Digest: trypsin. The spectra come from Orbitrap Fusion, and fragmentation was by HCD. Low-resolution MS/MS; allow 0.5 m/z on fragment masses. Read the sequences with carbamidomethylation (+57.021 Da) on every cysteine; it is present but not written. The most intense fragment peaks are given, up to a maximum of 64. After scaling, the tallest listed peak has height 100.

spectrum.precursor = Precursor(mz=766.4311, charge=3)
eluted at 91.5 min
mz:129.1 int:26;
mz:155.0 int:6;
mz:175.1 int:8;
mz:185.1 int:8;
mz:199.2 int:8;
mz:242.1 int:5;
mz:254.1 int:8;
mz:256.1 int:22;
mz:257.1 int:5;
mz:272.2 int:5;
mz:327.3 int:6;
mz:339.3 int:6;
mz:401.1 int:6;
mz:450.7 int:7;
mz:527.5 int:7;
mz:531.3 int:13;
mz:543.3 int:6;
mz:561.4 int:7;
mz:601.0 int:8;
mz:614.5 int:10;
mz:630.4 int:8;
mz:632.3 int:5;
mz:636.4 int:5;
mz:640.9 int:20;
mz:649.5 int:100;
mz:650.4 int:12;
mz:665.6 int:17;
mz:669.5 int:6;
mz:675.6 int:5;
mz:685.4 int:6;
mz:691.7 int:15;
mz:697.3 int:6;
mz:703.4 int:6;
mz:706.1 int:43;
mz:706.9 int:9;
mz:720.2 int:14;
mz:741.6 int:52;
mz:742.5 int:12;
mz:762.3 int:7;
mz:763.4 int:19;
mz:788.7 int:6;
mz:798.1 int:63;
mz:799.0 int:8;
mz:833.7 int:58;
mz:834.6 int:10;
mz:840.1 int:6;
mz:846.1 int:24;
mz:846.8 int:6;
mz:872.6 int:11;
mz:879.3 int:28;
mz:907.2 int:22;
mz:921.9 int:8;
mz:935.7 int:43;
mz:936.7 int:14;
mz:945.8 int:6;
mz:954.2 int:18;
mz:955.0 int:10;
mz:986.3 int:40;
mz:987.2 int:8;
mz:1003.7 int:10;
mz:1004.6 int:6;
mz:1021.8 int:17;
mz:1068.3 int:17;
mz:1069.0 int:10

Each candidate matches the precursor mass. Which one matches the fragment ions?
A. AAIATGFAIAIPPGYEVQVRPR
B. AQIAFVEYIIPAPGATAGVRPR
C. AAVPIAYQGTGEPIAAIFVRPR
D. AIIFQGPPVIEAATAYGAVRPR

Option A, AAIATGFAIAIPPGYEVQVRPR. Matching b and y ions: 17 for A, 7 for B, 6 for C and 7 for D.

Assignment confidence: 0.99
Matched peaks: 175.1 (y1); 254.1 (y2-H2O); 256.1 (b3); 272.2 (y2); 327.3 (b4); 527.5 (y4); 601.0 (y10^2); 632.3 (b7); 649.5 (y11^2); 685.4 (b8-H2O); 703.4 (b8); 706.1 (y12^2); 741.6 (y13^2); 763.4 (b16-H2O^2); 798.1 (y14^2); 833.7 (y15^2); 907.2 (y16^2); 935.7 (y17^2 or b19^2); 986.3 (y18^2); 1021.8 (y19^2)